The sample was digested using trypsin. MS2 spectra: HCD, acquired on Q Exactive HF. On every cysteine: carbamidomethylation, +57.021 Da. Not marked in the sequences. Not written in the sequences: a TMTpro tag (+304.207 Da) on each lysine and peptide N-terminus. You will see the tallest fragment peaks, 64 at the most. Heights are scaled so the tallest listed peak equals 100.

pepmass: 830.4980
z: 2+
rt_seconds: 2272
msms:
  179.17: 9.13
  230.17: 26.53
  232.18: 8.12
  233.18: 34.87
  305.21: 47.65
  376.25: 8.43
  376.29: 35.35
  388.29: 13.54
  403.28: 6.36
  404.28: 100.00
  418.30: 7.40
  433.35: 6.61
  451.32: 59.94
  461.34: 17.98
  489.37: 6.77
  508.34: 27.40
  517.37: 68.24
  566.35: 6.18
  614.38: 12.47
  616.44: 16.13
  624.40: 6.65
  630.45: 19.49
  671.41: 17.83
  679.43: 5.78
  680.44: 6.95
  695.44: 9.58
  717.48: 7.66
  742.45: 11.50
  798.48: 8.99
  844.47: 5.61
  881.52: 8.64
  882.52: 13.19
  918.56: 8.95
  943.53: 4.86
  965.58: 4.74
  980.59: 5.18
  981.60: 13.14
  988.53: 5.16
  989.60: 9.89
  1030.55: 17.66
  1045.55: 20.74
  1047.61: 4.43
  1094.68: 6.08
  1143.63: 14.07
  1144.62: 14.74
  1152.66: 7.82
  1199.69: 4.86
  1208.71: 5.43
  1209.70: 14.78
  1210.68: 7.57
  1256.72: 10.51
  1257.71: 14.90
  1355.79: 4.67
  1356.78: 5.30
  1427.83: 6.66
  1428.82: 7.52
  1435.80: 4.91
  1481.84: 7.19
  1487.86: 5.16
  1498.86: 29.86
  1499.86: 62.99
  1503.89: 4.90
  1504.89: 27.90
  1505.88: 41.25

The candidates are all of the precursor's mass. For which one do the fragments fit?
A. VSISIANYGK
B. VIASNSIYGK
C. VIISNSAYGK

C fits best. b and y ions with a match: 8 for A, 10 for B and 15 for C.

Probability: 0.99
Peak annotations: 404.28 is b1, 517.37 is b2, 451.32 is y1, 305.21 is cleaved tag, 376.29 is a1, 508.34 is y2, 630.45 is b3, 671.41 is y3, 1030.55 is y7, 1143.63 is y8, 742.45 is y4, 1256.72 is y9, 989.60 is b7, 918.56 is b6, 1152.66 is b8, 717.48 is b4, 489.37 is a2, 943.53 is y6